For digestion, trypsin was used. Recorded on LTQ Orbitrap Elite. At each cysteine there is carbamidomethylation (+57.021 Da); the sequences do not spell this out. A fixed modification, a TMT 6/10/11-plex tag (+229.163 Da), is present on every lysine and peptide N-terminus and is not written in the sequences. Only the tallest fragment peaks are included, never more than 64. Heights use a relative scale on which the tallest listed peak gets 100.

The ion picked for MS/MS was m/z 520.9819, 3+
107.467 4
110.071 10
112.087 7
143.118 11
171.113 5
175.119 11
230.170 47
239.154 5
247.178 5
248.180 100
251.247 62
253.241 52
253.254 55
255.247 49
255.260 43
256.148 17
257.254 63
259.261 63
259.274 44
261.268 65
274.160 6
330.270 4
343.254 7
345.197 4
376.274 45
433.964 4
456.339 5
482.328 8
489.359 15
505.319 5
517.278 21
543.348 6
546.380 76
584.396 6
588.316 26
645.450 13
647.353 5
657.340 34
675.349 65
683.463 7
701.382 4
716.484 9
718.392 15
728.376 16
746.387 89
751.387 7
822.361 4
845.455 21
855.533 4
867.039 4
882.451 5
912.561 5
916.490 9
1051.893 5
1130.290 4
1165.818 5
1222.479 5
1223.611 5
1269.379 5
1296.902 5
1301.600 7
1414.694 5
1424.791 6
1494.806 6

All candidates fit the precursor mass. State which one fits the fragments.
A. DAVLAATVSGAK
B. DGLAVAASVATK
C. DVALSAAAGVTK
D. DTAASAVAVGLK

Choose D, DTAASAVAVGLK. b and y ions that find a matching peak: 2 for A, 2 for B, 2 for C and 12 for D.

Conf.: near certain
Peak labels:
* 376.274 = y1
* 489.359 = y2
* 546.380 = y3
* 645.450 = y4
* 716.484 = y5
* 345.197 = b1
* 517.278 = b3
* 588.316 = b4
* 675.349 = b5
* 746.387 = b6
* 845.455 = b7
* 916.490 = b8
* 657.340 = b5-H2O
* 728.376 = b6-H2O
* 647.353 = a5
* 718.392 = a6
* 230.170 = cleaved tag